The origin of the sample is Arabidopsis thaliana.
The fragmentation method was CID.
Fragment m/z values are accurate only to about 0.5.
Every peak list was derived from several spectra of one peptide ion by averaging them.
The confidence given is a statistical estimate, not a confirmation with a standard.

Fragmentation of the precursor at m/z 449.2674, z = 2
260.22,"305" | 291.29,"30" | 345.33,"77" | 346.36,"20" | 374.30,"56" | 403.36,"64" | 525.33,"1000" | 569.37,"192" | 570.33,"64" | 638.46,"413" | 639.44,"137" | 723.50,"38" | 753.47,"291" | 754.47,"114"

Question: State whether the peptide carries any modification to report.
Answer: Yes, it bears an iTRAQ 4-plex tag on the N-terminus.

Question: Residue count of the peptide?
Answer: Number of residues: 7.

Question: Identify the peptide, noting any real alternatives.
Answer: (itraq4)-DLPVPGR, 99%

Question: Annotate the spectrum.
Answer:
260.22 → b1
345.33 → a2
525.33 → y5
569.37 → b4
570.33 → b4 M+1
638.46 → y6
639.44 → y6 M+1
723.50 → b6

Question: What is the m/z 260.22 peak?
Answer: That peak, m/z 260.22, is b1: the first residue (D), charge 1+.